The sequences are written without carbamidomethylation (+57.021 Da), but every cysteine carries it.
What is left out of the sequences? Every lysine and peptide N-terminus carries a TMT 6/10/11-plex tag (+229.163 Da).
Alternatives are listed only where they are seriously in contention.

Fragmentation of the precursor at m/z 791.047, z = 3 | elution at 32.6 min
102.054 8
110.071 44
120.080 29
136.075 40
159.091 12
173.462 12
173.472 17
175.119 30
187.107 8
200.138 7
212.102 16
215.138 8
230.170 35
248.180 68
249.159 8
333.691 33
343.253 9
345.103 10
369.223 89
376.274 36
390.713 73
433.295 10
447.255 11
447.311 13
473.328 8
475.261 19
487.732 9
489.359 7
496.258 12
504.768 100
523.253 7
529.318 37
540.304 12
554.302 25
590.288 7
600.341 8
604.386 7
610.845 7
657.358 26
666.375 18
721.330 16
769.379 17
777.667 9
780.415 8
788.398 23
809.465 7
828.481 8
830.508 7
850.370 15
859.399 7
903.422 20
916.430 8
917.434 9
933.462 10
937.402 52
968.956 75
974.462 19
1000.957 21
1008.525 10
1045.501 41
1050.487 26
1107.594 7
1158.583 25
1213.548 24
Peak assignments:
ion	m/z
y1 +R	175.119
y5	475.261
y6 +D	590.288
y7 +M	721.330
y8 +E	850.370
y9 +S	937.402
y10 +L	1050.487
y11 +Y	1213.548
b1 +L	343.253
b3 +PC	600.341
b4 +G	657.358
b5 +M	788.398
b6 +N[Deamidated]	903.422
b7 +A	974.462
b8 +A	1045.501
b9 +L	1158.583
Imm-E	102.054
Imm-Y	136.075
whole tag	230.170
Putative peptide: LPCGMN[Deamidated]AALYLSEMDATGAR
Match confidence: 0.99
Formula: C97[13C]4H164N25[15N]O33S3
Share of listed intensity explained: 32%
Bonds covered: 15 of 19
Source protein: Glucanase (CTHT_0045780, G0S9G3)
Order taken from the database: P2-C3, A16-A19

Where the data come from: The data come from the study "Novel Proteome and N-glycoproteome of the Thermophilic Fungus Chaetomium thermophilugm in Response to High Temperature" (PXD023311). Species sampled: Thermochaetoides thermophila. Digested with trypsin. Instrument used: Q Exactive Plus. Fragmentation used: HCD.